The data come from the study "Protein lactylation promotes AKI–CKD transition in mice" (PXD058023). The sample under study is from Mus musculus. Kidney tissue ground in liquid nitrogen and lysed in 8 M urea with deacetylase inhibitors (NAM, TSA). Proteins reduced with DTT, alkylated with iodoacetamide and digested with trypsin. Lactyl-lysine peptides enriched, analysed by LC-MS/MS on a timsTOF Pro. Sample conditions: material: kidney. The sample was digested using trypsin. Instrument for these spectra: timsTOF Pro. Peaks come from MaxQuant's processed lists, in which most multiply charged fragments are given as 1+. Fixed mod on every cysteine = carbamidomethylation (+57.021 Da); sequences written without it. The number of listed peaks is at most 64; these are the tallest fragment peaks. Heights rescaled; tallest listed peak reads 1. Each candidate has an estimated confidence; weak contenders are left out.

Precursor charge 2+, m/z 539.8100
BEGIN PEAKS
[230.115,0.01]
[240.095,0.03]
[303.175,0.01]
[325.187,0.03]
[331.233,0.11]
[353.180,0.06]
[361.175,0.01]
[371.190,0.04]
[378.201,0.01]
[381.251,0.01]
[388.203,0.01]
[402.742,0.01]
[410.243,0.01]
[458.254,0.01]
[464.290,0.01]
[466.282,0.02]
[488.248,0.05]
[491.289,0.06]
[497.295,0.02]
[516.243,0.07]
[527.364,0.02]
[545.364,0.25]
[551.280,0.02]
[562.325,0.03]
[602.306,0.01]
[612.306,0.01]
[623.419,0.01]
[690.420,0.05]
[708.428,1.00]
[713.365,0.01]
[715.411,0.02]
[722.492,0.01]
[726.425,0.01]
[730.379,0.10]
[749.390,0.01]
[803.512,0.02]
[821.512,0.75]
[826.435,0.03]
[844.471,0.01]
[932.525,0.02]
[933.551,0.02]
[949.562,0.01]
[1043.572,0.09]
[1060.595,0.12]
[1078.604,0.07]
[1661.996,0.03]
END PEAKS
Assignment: EQIYK[hydroxyisobutyryl]LAK, probability 90%
Explained intensity: 74%; Bond coverage: 5 of 7; Protein's organism: Mus musculus; Order taken from the database: L6-K8
Assignments: a2 230.115, b2-H2O 240.095, y3 331.233, b3-H2O 353.180, b3 371.190, int. YK[hydroxyisobutyryl] 378.201, y6-NH3 2+ 402.742, b4-H2O 516.243, y4 545.364, int. YK[hydroxyisobutyryl]LA 562.325, y5 708.428, b5-H2O 730.379, y6 821.512, y7 949.562